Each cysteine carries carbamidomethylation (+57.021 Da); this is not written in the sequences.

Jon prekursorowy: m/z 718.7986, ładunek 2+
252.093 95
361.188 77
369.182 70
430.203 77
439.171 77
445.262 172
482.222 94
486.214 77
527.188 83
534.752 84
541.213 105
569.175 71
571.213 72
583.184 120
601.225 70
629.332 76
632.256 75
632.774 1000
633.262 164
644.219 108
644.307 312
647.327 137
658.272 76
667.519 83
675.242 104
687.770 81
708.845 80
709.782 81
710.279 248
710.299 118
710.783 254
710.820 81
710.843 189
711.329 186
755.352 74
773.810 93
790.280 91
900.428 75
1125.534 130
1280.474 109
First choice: GDMEQNDSDNRR, probable, 90%
Mods: none
Calculated monoisotopic mass: 1435.5746 Da
Mass error: +5.6 ppm
Taxon: Homo sapiens
Residues whose order the peaks leave open: G1-D2, M3-N6, S8-D9, N10-R12
Identified fragments:
m/z 445.262: y3
m/z 632.774: y10++
m/z 647.327: y5
m/z 675.242: b6
m/z 709.782: prec-H2O++
m/z 710.279: prec-NH3++
m/z 710.783: prec-NH3++ iso1
m/z 790.280: b7

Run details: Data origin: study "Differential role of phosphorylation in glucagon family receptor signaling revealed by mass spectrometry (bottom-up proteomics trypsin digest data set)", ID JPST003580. The biological source of the sample is Homo sapiens. Experimental condition: strain: FreeStyle 293-F; material: cells; treatment: biotinylated GCGR antagonist; dose: 1 µM; time: 10 min. Enzymatic digestion was performed using trypsin.